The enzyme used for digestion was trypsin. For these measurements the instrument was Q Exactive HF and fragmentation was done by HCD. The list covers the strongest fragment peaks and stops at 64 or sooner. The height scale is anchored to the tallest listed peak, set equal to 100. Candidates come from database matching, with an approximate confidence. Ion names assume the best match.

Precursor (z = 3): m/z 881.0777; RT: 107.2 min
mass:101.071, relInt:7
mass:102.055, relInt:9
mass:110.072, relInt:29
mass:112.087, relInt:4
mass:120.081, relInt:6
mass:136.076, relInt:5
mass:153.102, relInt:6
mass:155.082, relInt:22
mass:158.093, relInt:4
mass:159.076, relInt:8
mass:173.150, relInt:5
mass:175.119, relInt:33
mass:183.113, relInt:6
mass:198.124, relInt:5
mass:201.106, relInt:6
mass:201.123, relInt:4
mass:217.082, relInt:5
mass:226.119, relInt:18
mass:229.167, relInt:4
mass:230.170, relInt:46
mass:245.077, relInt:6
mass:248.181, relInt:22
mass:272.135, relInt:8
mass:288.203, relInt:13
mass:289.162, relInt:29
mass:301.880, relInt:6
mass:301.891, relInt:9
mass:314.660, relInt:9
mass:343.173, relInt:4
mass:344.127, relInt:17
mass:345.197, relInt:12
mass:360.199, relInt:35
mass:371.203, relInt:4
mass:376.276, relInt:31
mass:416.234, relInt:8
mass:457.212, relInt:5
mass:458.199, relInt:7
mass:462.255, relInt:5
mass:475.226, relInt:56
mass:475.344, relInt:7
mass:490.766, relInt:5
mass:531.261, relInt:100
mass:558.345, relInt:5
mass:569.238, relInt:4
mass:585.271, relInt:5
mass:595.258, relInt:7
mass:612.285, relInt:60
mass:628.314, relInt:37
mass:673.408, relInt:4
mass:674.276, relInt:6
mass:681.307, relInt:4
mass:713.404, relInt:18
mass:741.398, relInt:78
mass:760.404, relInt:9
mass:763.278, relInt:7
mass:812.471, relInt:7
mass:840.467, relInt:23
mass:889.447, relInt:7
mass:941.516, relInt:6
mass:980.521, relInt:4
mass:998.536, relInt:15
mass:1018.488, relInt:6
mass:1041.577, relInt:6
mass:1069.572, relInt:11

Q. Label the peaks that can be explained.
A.
* 175.119 = y1 +R
* 289.162 = y2 +N
* 360.199 = y3 +A
* 475.226 = y4 +D
* 612.285 = y5 +H
* 763.278 = y6 +C(triox)
* 674.276 = y11^2+
* 345.197 = b1 +(tmt)-D
* 416.234 = b2 +A
* 531.261 = b3 +D
* 628.314 = b4 +P
* 741.398 = b5 +L
* 840.467 = b6 +V
* 941.516 = b7 +T
* 998.536 = b8 +G
* 1069.572 = b9 +A
* 158.093 = y1-NH3
* 272.135 = y2-NH3
* 343.173 = y3-NH3
* 457.212 = y4-H2O
* 458.199 = y4-NH3
* 595.258 = y5-NH3
* 980.521 = b8-H2O
* 713.404 = a5
* 812.471 = a6
* 1041.577 = a9
* 155.082 = PG internal
* 159.076 = TG internal
* 183.113 = VT-H2O internal
* 201.123 = VT internal
* 226.119 = GAP internal
* 344.127 = PMD internal
* 569.238 = PGAPMD internal
* 585.271 = PMDLQ internal
* 101.071 = Q immonium
* 110.072 = H immonium
* 112.087 = R-NH3 immonium
* 230.170 = cleaved tag

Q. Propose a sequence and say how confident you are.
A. (tmt)-DADPLVTGAPGAPMDLQC(triox)HDANR
P(correct): 90%
Lower-ranked matches: none